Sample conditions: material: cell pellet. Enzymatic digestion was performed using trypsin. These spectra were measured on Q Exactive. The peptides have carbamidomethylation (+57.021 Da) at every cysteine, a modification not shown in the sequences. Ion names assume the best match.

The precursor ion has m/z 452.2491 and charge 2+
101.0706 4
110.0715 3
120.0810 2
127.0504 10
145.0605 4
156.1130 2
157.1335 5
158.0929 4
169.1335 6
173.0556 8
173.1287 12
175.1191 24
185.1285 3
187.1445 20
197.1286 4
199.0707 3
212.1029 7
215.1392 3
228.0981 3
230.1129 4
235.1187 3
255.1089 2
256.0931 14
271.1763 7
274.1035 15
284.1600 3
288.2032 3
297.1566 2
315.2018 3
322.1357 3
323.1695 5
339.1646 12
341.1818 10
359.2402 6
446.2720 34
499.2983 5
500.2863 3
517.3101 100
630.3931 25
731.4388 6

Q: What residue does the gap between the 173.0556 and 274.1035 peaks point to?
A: The gap is 101.0479, which matches threonine (T), residue mass 101.0477.

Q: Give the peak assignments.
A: y5 = 517.3101, y4 = 446.2720, y6 = 630.3931, y1 = 175.1191, internal-TL-CO = 187.1445, b3 = 274.1035, b3-H2O = 256.0931, b2 = 173.0556, y2-NH3 = 271.1763, internal-ASA-H2O = 212.1029, y7 = 731.4388, y3 = 359.2402, internal-LA-CO = 157.1335, y5-H2O = 499.2983, internal-TL-H2O = 197.1286, internal-ASA = 230.1129, a2 = 145.0605, y1-NH3 = 158.0929, internal-TL = 215.1392, internal-LA = 185.1285, y5-NH3 = 500.2863, y2 = 288.2032

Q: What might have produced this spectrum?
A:
1. GDTLASAIR (0.99)

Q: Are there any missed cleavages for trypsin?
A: None were missed.